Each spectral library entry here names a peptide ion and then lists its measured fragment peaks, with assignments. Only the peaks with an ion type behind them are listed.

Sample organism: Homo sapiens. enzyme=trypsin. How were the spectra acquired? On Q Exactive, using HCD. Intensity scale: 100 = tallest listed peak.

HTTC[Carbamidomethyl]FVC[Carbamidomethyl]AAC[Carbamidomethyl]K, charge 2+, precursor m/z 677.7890
110.071 100 H immonium
129.102 30 y1-H2O
130.086 10 y1-NH3
133.043 26 C(cam) immonium
147.113 20 y1
211.119 10 a2
221.103 11 b2-H2O
232.075 6 internal C[Carbamidomethyl]A
239.114 42 b2
289.132 7 y2-H2O
303.112 6 internal C[Carbamidomethyl]AA
307.143 38 y2
378.180 15 y3
449.217 12 y4
609.247 27 y5
647.259 9 b5
668.781 39 parent-H2O^2+
708.315 12 y6
728.317 6 b6-H2O
746.326 10 b6
855.381 10 y7
906.361 6 b7
959.382 9 b8-H2O
977.395 11 b8
1015.414 14 y8
1030.418 10 b9-H2O
1048.429 12 b9
1116.461 40 y9
1217.508 27 y10
Confidence in the match: 99%

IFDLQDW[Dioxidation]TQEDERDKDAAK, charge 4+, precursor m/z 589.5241
101.071 24 Q immonium
120.081 100 F immonium
129.102 54 y1-H2O
147.113 36 y1
201.123 88 y2-NH3
229.118 22 internal DL
233.165 80 a2
261.159 28 b2
263.102 27 internal FD
289.186 32 y3
376.186 61 b3
466.742 27 y8^2+
644.295 30 y11-NH3^2+
652.806 36 y11^2+
703.330 56 y12^2+
803.854 21 y13-NH3^2+
812.365 23 y13^2+
860.870 22 y14-H2O^2+
869.877 91 y14^2+
925.394 69 y15-NH3^2+
933.906 35 y15^2+
Confidence in the match: 90%

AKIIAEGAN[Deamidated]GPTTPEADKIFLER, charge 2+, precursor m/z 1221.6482
175.119 11 y1
200.139 10 b2
304.161 6 y2
313.223 9 b3
426.307 11 b4
497.344 8 b5
564.313 11 y4
626.386 13 b6
683.408 6 b7
754.444 20 b8
787.413 9 y14^2+
805.492 23 y6
869.471 65 b9
926.493 7 b10
991.557 8 y8
1008.993 7 y19^2+
1065.538 8 y20^2+
1122.078 6 y21^2+
1212.642 20 parent-H2O^2+
1217.650 31 y10
1225.644 6 b13
1516.805 21 y13
1573.820 100 y14
1688.846 34 y15
1759.885 8 y16
1816.906 18 y17
1945.951 9 y18
2016.984 9 y19
Confidence in the match: 99%